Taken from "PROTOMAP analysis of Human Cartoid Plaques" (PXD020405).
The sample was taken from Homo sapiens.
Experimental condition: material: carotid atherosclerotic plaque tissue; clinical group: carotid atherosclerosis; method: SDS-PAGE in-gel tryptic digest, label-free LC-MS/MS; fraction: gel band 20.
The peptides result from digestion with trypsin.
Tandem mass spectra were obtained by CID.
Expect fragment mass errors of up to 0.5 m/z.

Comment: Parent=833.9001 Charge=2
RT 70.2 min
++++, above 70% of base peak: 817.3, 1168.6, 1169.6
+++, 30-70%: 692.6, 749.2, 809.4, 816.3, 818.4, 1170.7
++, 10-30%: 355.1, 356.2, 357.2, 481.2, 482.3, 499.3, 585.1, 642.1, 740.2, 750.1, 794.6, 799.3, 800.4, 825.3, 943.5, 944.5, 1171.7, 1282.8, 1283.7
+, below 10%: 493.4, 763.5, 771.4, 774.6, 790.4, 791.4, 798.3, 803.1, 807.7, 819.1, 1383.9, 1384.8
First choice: AVLTNPQGDYDTSTGK [0.99]
PTMs: none
Calculated mass: 1665.7846 Da
Matched intensity: 38%
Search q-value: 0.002
Organism: Homo sapiens
Observed mass: 1665.786 Da
Order not fixed by the main ion series: A1-V2, P6-Q7, G8-D9, Y10-D11, T12-K16
What each peak is: y11 (1168.6), y14 2+ (749.2), y13 2+ (692.6), b5-H2O (481.2), y11 2+ (585.1), b5 (499.3), y9 (943.5), y12 (1282.8), y12 2+ (642.1), y9 13C (944.5), p-H2O 2+ (825.3), y13 13C (1384.8), y5 (493.4), y13 (1383.9), b8-H2O (763.5), y7 (771.4)